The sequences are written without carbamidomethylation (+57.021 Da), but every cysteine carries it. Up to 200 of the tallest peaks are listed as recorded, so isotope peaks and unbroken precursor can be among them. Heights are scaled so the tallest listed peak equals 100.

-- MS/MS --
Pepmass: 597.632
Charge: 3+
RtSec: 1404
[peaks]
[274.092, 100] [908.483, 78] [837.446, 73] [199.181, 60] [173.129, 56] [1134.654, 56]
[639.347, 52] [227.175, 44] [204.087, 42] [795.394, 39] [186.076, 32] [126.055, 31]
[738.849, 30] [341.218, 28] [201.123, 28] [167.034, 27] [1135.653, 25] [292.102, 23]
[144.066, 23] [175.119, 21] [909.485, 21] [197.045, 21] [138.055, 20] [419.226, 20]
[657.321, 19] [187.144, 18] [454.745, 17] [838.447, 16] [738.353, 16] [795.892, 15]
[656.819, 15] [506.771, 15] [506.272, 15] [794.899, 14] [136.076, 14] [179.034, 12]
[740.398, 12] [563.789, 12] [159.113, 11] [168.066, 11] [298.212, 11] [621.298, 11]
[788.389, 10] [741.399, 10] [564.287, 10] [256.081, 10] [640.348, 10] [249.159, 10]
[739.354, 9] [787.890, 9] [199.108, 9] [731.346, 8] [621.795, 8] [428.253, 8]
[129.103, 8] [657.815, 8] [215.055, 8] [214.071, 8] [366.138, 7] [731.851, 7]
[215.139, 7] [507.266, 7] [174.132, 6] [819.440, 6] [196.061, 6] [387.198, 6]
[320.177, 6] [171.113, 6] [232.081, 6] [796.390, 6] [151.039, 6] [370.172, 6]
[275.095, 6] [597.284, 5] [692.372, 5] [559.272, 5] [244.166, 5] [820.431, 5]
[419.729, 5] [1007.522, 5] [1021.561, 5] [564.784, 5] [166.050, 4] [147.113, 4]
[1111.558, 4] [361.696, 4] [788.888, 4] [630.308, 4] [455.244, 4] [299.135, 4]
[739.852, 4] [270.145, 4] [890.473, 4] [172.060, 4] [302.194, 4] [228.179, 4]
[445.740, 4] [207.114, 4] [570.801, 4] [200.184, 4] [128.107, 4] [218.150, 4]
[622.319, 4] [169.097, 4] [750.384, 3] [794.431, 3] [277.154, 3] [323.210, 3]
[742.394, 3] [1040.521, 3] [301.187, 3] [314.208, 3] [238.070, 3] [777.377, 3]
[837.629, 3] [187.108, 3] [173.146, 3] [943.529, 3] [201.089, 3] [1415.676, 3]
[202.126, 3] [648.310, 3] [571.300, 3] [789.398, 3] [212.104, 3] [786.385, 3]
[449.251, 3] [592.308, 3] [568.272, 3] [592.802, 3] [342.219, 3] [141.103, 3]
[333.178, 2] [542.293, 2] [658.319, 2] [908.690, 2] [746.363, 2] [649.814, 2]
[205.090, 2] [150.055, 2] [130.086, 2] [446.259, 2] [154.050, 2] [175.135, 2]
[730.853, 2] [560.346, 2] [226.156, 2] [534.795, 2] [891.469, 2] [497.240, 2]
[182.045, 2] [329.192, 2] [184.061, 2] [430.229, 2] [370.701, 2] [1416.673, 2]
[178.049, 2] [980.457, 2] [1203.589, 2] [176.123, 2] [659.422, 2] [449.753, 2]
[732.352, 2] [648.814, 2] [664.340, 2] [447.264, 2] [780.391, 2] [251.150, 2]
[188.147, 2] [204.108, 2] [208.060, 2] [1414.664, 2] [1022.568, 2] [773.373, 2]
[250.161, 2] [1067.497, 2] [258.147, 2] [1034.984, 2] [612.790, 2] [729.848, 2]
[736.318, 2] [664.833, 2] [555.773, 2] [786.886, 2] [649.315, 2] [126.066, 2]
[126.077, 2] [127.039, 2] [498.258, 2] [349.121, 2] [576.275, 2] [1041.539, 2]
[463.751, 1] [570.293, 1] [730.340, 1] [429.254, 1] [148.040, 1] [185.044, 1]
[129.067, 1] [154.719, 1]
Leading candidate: IIAPTPNSPPK with O-linked sugar of composition HexNAc1Hex1NeuAc1 (+656.228 Da); the site is not settled, high, 90%
Measured neutral mass: 1789.874 Da
Marked peaks: 147.113 y1, 244.166 y2, 341.218 y3, 171.113 y3++, 428.253 y4, 639.347 y6, 320.177 y6++, 740.398 y7, 837.446 y8, 419.226 y8++, 908.483 y9, 454.745 y9++, 1021.561 y10, 227.175 b2, 298.212 b3, 129.103 y1-H2O, 226.156 y2-H2O, 323.210 y3-H2O, 622.319 y6-NH3, 361.696 y7-H2O++, 819.440 y8-H2O, 890.473 y9-H2O, 445.740 y9-H2O++, 199.181 a2, 138.055 oxonium HexNAc fragment, 144.066 oxonium HexNAc fragment, 168.066 oxonium HexNAc-2H2O, 186.076 oxonium HexNAc-H2O, 204.087 oxonium HexNAc, 274.092 oxonium NeuAc-H2O, 292.102 oxonium NeuAc, 366.138 oxonium HexHexNAc, 1134.654 Y0, 141.103 internal-AP-CO, 169.097 internal-AP, 199.108 internal-PT, 212.104 internal-PN, 270.145 internal-APT, 299.135 internal-PNS, 200.184 a2 isotope, 205.090 oxonium HexNAc isotope, 228.179 b2 isotope, 275.095 oxonium NeuAc-H2O isotope, 342.219 y3 isotope, 419.729 y8++ isotope, 429.254 y4 isotope, 455.244 y9++ isotope, 640.348 y6 isotope, 741.399 y7 isotope, 838.447 y8 isotope, 891.469 y9-H2O isotope, 909.485 y9 isotope, 1022.568 y10 isotope, 1135.653 Y0 isotope

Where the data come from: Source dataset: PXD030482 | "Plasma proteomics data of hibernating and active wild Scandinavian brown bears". The sample was sourced from Ursus arctos arctos. EDTA plasma denatured with deoxycholate, reduced, alkylated, 50K MWCO filtration, permeate trypsin digested, StageTip desalted; nanoLC (C18, 60 min gradient) Q Exactive HF, data-dependent top-20 HCD, positive mode. The sample: material: blood plasma (EDTA); extract: 50K MWCO filter permeate. The peptides result from digestion with trypsin. Instrument = Q Exactive HF; fragmentation = HCD.